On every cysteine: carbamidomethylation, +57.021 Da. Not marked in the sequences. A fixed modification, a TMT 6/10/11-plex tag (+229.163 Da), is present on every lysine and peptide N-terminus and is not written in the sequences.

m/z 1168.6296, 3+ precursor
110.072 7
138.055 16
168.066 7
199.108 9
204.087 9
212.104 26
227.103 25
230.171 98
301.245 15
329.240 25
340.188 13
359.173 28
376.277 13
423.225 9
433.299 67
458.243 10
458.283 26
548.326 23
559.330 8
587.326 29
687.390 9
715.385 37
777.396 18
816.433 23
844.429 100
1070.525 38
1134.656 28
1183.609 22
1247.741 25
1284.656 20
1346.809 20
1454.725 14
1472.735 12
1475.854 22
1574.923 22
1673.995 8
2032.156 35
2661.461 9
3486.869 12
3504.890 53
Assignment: VEEQEPELTSTPNFVVEVIKNDDGK
Probability: 99%
Modified residues: only the fixed ones
Formula: C146[13C]12H254N33[15N]3O52
Calculated mass: 3502.8651 Da
Bonds covered: 19 of 24
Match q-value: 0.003
Organism: Homo sapiens
Order taken from the database: P6-E7, S10-T11, P12-F14, N21-D22
Ions assigned: internal-TP 199.108; internal-PN 212.104; internal-EP 227.103; tag ion 230.171; a1 301.245; b1 329.240; internal-PEL 340.188; internal-PNF 359.173; y1 376.277; y2 433.299; internal-PNFV 458.243; b2 458.283; y3 548.326; a3 559.330; b3 587.326; a4 687.390; b4 715.385; y5 777.396; a5 816.433; b5 844.429; b7 1070.525; y6 1134.656; b8 1183.609; y7 1247.741; b9 1284.656; y8 1346.809; b11-H2O 1454.725; b11 1472.735; y9 1475.854; y10 1574.923; y11 1673.995; y14 2032.156

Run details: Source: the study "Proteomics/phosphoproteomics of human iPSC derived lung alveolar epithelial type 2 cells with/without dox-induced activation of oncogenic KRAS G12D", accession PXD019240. In terms of species, the sample is from Homo sapiens. Protein digestion was performed with trypsin. Mass spectrometer: Q Exactive HF-X. Peaks come from MaxQuant's processed lists, in which most multiply charged fragments are given as 1+.